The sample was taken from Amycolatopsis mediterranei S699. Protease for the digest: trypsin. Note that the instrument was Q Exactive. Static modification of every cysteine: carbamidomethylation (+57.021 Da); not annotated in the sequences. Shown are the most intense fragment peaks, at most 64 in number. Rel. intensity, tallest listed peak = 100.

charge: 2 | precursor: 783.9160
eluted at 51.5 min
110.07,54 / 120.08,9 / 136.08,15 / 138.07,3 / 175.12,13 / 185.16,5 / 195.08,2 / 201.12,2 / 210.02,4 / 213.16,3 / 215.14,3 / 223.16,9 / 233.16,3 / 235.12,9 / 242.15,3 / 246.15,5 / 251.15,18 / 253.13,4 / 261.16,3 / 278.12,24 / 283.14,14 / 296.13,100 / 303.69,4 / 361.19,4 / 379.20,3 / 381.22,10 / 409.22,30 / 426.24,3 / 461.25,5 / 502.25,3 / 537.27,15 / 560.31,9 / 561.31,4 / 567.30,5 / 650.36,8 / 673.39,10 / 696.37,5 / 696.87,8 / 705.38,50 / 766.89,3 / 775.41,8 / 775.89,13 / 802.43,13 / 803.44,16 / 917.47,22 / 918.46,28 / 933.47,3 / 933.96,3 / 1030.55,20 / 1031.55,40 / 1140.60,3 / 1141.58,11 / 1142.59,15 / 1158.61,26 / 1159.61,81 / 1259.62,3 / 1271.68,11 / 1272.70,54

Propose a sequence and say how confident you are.
SAHLQLDELVNTAR
Confidence in the match: firm, 99%

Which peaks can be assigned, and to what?
110.07: imm(H), 175.12: y1, 185.16: LV-CO internal, 213.16: LV internal, 223.16: HL-CO internal, 242.15: LQ internal, 246.15: y2, 251.15: HL internal, 278.12: b3-H2O, 296.13: b3, 379.20: HLQ internal, 381.22: a4, 409.22: b4, 461.25: y4, 537.27: b5, 560.31: y5, 650.36: b6, 673.39: y6, 696.37: y12-NH3(2+), 696.87: b13(2+), 775.41: parent-NH3(2+), 802.43: y7, 917.47: y8, 1030.55: y9, 1140.60: y10-H2O, 1141.58: y10-NH3, 1158.61: y10, 1271.68: y11

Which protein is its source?
Starvation-inducible DNA protecting protein (RAM_45510, A0A9R0P7B7), residues 50 to 63.

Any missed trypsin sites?
The peptide contains none.